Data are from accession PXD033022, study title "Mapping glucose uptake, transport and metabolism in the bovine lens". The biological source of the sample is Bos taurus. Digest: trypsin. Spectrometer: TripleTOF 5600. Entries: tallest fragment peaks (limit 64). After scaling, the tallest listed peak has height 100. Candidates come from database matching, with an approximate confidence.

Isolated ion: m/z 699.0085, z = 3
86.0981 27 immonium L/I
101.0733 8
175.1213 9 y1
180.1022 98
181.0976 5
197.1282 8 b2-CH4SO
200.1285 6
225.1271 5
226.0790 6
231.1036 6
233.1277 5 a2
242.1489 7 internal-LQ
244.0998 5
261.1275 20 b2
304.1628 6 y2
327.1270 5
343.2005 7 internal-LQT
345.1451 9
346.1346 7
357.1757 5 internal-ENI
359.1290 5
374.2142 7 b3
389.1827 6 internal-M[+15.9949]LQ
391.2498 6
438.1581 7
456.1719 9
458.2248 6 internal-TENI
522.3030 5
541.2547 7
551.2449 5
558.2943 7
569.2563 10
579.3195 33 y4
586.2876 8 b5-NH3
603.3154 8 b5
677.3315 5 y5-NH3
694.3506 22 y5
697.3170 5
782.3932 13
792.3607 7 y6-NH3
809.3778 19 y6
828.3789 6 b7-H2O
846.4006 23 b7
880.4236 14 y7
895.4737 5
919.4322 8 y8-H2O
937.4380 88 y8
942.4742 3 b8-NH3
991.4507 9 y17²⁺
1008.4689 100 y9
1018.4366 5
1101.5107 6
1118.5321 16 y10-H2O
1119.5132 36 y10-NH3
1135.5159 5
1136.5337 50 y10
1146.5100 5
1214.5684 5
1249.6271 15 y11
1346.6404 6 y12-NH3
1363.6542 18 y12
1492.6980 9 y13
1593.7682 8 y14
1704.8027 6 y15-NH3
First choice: LM[+15.9949]LQTENIQAGADDFKER
Certainty: very high
Elemental formula: C88H143N25O32S | Monoisotopic mass: 2094.0052 Da | Precursor error: -0.7 ppm | Intensity explained: 70% | Backbone bonds with an ion: 16 of 17 | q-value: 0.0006 | Source protein: Phakinin (BFSP2, Q28177) | Residues: 174-191 | Organism: Bos taurus